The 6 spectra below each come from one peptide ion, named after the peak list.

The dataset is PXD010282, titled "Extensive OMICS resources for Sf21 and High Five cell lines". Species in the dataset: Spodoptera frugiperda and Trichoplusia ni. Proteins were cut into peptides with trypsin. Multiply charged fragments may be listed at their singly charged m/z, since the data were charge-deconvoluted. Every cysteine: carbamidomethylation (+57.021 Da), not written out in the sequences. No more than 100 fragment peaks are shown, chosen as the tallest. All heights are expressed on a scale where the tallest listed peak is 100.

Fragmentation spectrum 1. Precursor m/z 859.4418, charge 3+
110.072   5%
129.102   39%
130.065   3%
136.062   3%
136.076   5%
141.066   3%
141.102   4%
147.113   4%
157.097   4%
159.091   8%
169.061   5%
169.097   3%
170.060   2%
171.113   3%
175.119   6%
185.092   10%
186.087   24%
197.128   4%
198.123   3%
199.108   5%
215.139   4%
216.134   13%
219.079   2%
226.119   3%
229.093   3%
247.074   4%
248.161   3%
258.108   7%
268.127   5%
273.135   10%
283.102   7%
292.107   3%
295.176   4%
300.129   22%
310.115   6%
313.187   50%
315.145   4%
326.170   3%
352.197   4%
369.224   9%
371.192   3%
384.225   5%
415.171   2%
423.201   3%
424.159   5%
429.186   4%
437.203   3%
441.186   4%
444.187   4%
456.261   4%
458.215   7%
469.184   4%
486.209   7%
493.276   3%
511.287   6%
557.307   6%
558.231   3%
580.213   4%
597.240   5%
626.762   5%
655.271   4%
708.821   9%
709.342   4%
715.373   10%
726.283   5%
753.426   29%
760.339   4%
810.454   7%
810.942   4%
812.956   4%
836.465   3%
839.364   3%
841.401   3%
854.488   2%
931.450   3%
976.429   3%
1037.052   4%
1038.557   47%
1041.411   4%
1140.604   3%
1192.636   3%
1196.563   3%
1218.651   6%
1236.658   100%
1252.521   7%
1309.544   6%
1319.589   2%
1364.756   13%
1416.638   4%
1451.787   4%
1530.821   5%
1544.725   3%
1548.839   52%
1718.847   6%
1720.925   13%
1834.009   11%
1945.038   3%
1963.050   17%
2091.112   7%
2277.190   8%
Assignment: ANNWQEITAPSKPTPSTPVTSPPR - 99%
Explained peaks: 175.12 [y1], 369.22 [y3], 456.26 [y4], 557.31 [y5], 753.43 [y7], 1038.56 [y10], 1236.66 [y12], 1364.76 [y13], 1451.79 [y14], 1548.84 [y15], 1720.93 [y17], 1834.01 [y18], 1963.05 [y19], 2091.11 [y20], 2277.19 [y21], 186.09 [b2], 300.13 [b3], 486.21 [b4], 352.20 [y3-NH3], 836.47 [y8-H2O], 1218.65 [y12-H2O], 1530.82 [y15-H2O], 1945.04 [y19-H2O], 1037.05 [y20-H2O^2], 169.06 [b2-NH3], 283.10 [b3-NH3], 469.18 [b4-NH3], 597.24 [b5-NH3], 726.28 [b6-NH3], 839.36 [b7-NH3], 458.22 [a4], 141.10 [internal AP-CO], 157.10 [internal PS-CO], 169.10 [internal AP], 171.11 [internal PT-CO], 185.09 [internal PS], 197.13 [internal PV], 198.12 [internal SK-H2O], 199.11 [internal PT], 215.14 [internal IT], 216.13 [internal SK], 229.09 [internal NN], 258.11 [internal QE], 295.18 [internal PSK-H2O], 313.19 [internal PSK], 315.15 [internal WQ], 371.19 [internal QEI], 384.23 [internal APSK], 415.17 [internal NNW], 429.19 [internal NWQ], 444.19 [internal WQE], 511.29 [internal PSKPT], 558.23 [internal NWQE], 159.09 [imm(W)]

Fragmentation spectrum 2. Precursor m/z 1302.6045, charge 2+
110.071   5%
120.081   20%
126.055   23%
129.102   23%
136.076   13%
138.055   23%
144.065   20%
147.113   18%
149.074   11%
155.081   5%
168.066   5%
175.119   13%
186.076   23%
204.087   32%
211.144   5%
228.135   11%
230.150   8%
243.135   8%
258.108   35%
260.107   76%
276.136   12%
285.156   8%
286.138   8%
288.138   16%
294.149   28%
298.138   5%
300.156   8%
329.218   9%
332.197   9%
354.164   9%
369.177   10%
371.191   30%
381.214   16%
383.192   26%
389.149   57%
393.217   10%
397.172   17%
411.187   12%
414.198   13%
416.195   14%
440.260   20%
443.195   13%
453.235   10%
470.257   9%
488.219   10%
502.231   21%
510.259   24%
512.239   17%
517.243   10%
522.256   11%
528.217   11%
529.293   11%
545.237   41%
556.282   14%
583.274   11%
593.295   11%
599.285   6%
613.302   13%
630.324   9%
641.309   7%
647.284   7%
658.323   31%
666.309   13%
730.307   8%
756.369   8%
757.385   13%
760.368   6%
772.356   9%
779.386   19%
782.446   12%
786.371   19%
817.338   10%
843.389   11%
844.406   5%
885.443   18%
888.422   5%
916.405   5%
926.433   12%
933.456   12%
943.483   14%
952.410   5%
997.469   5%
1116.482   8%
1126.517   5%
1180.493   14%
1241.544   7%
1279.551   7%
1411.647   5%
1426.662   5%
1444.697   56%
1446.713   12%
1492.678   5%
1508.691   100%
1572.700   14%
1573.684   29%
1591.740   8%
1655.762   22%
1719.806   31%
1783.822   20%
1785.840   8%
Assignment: GVMQEIVGAFPGIDEAM[+15.9949]SYAEVM[+15.9949]K - 98%
Explained peaks: 147.11 [y1], 294.15 [y2], 393.22 [y3], 522.26 [y4], 593.30 [y5], 756.37 [y6], 843.39 [y7], 1572.70 [y14], 288.14 [b3], 416.20 [b4], 545.24 [b5], 658.32 [b6], 757.39 [b7], 885.44 [b9], 230.15 [y2-CH4SO], 276.14 [y2-H2O], 329.22 [y3-CH4SO], 926.43 [y8-CH4SO], 997.47 [y9-CH4SO], 1411.65 [y13-CH4SO], 1508.69 [y14-CH4SO], 1655.76 [y15-CH4SO], 1783.82 [y17-CH4SO], 528.22 [b5-NH3], 129.10 [a2], 517.24 [a5], 630.32 [a6], 228.14 [internal VGA], 286.14 [internal GID], 300.16 [internal AEV], 371.19 [internal QEI], 383.19 [internal PGID], 389.15 [internal MQE], 470.26 [internal QEIV], 488.22 [internal VMQE], 502.23 [internal MQEI], 583.27 [internal PGIDEA], 120.08 [imm(F)], 136.08 [imm(Y)]

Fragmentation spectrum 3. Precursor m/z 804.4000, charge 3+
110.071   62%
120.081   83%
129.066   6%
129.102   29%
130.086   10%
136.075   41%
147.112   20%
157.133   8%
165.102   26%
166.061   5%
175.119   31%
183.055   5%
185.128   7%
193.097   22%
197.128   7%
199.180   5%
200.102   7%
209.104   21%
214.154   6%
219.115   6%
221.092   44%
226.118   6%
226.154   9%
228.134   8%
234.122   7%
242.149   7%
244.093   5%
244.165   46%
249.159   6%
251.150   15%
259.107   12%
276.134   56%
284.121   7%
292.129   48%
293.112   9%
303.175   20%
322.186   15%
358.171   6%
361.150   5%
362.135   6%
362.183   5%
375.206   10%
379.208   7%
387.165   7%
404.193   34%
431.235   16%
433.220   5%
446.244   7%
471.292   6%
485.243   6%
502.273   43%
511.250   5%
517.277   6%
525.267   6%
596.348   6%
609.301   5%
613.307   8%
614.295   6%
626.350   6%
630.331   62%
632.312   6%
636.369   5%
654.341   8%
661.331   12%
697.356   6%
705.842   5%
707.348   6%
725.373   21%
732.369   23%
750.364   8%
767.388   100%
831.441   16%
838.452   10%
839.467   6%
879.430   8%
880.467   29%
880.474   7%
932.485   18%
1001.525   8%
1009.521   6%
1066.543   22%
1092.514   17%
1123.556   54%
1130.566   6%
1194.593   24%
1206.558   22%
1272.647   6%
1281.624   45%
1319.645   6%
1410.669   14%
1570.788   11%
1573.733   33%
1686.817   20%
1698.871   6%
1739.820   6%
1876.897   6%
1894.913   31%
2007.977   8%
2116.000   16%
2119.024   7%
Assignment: FQQLHALYESAGGELHQAQQR - 99%
Explained peaks: 175.12 [y1], 303.18 [y2], 431.24 [y3], 502.27 [y4], 630.33 [y5], 767.39 [y6], 880.47 [y7], 1009.52 [y8], 1066.54 [y9], 1123.56 [y10], 1194.59 [y11], 1281.62 [y12], 1410.67 [y13], 705.84 [y13^2], 1573.73 [y14], 1686.82 [y15], 879.43 [y16^2], 1894.91 [y17], 2007.98 [y18], 276.13 [b2], 404.19 [b3], 517.28 [b4], 654.34 [b5], 725.37 [b6], 838.45 [b7], 1001.53 [b8], 1130.57 [b9], 609.30 [b10^2], 485.24 [y4-NH3], 613.31 [y5-NH3], 750.36 [y6-NH3], 632.31 [y12-H2O^2], 1876.90 [y17-H2O], 2119.02 [y19-NH3], 259.11 [b2-NH3], 387.17 [b3-NH3], 129.07 [internal AG], 157.13 [internal AL-CO], 185.13 [internal AL], 200.10 [internal QA], 209.10 [internal HA], 214.15 [internal QL-CO], 242.15 [internal QL], 244.09 [internal GGE], 251.15 [internal LH], 293.11 [internal YE], 322.19 [internal LHA], 379.21 [internal QLH], 110.07 [imm(H)], 120.08 [imm(F)], 136.08 [imm(Y)]

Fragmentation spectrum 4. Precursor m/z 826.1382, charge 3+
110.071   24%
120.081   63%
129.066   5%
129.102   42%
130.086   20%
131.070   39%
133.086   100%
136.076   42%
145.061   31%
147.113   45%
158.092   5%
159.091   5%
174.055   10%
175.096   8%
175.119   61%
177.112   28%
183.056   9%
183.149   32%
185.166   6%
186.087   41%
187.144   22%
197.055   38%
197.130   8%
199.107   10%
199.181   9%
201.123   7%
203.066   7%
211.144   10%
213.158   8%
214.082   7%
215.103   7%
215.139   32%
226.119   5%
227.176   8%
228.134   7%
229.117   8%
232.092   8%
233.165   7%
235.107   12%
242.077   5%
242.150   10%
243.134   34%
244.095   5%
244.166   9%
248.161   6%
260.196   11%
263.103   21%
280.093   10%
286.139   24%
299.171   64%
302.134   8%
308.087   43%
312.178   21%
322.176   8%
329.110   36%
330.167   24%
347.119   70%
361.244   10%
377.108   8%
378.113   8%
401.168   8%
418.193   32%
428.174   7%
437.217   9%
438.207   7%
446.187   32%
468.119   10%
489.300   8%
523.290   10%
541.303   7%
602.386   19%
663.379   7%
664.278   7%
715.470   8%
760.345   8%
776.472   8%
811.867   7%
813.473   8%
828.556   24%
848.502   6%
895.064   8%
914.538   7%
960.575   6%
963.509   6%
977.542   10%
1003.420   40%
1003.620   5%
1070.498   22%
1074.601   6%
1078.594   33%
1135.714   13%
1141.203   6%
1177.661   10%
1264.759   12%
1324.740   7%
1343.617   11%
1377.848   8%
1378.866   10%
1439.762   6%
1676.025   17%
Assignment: SGSDVIEIGQLIEGHILLLQTLK - 99%
Explained peaks: 147.11 [y1], 260.20 [y2], 361.24 [y3], 489.30 [y4], 602.39 [y5], 715.47 [y6], 828.56 [y7], 1135.71 [y10], 1264.76 [y11], 1377.85 [y12], 145.06 [b2], 232.09 [b3], 347.12 [b4], 446.19 [b5], 129.10 [y1-H2O], 130.09 [y1-NH3], 214.08 [b3-H2O], 329.11 [b4-H2O], 428.17 [b5-H2O], 418.19 [a5], 299.17 [internal IGQ], 302.13 [internal SDV], 437.22 [internal IEGH], 110.07 [imm(H)]

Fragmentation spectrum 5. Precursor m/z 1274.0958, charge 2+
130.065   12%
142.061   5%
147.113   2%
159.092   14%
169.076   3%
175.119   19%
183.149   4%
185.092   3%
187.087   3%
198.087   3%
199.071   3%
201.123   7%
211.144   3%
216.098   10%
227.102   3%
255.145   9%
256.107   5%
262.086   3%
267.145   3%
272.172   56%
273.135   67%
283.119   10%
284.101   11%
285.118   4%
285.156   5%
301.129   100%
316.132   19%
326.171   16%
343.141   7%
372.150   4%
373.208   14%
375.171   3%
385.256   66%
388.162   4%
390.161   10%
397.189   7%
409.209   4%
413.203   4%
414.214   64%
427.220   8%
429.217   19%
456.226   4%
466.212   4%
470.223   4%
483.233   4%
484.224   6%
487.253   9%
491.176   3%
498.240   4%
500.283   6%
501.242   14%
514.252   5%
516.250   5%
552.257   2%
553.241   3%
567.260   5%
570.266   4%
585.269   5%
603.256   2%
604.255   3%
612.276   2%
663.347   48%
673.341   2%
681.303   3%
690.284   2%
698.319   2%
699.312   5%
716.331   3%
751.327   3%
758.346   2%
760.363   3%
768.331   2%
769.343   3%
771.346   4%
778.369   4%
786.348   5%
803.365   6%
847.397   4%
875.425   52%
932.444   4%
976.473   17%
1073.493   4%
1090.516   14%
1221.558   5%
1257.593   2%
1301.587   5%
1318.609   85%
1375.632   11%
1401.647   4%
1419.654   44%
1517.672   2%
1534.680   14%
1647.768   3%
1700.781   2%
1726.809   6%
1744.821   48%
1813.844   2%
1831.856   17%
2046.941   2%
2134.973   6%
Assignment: NWISSQSPLDTPMNTPDYDIPR - 99%
Explained peaks: 175.12 [y1], 272.17 [y2], 385.26 [y3], 500.28 [y4], 663.35 [y5], 778.37 [y6], 875.43 [y7], 976.47 [y8], 1090.52 [y9], 1221.56 [y10], 1318.61 [y11], 1419.65 [y12], 1534.68 [y13], 1647.77 [y14], 1744.82 [y15], 1831.86 [y16], 2046.94 [y18], 301.13 [b2], 414.21 [b3], 501.24 [b4], 716.33 [b6], 803.37 [b7], 255.15 [y2-NH3], 760.36 [y6-H2O], 1073.49 [y9-NH3], 1301.59 [y11-NH3], 1401.65 [y12-H2O], 1726.81 [y15-H2O], 1813.84 [y16-H2O], 283.12 [b2-H2O], 284.10 [b2-NH3], 397.19 [b3-NH3], 483.23 [b4-H2O], 484.22 [b4-NH3], 570.27 [b5-H2O], 698.32 [b6-H2O], 699.31 [b6-NH3], 786.35 [b7-NH3], 273.14 [a2], 183.15 [internal PL-CO], 185.09 [internal SP], 198.09 [internal SQ-H2O], 201.12 [internal IS], 211.14 [internal PL], 216.10 [internal SQ], 326.17 [internal PLD], 343.14 [internal PMN], 390.16 [internal SSQS], 413.20 [internal SPLD], 427.22 [internal PLDT], 491.18 [internal PDYD], 159.09 [imm(W)]

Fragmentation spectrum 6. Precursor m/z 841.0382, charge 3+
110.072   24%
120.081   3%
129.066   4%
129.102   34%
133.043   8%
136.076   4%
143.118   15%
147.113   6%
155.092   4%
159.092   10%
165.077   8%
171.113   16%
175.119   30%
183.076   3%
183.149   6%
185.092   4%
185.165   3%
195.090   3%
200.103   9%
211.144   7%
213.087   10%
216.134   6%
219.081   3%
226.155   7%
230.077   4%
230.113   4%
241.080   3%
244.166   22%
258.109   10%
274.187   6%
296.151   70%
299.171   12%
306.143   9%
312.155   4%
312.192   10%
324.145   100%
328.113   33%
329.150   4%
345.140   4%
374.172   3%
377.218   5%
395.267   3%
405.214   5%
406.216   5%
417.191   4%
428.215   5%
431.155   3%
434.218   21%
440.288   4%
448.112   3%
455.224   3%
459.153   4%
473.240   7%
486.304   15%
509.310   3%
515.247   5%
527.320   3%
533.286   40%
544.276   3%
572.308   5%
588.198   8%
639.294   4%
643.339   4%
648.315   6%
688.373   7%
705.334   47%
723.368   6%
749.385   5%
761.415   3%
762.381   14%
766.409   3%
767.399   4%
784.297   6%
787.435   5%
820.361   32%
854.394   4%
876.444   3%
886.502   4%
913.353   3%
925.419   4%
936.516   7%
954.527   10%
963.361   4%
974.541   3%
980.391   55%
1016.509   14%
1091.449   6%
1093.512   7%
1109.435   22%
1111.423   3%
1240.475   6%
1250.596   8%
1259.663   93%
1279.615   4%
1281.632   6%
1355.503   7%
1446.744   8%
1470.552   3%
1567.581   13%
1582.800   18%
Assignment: VAQESKPLTPDDMECDGDVCVR - 99%
Explained peaks: 175.12 [y1], 274.19 [y2], 434.22 [y3], 533.29 [y4], 648.32 [y5], 705.33 [y6], 820.36 [y7], 980.39 [y8], 1109.44 [y9], 1240.48 [y10], 1355.50 [y11], 1567.58 [y13], 784.30 [y13^2], 171.11 [b2], 299.17 [b3], 428.22 [b4], 515.25 [b5], 643.34 [b6], 954.53 [b9], 1281.63 [b12], 417.19 [y3-NH3], 963.36 [y8-NH3], 723.37 [b7-NH3], 936.52 [b9-H2O], 143.12 [a2], 312.19 [internal PLT], 328.11 [internal PDD], 345.14 [internal QES], 440.29 [internal KPLT], 448.11 [internal CDGD], 459.15 [internal PDDM], 588.20 [internal PDDME], 639.29 [internal PLTPDD], 133.04 [imm(C(cam))]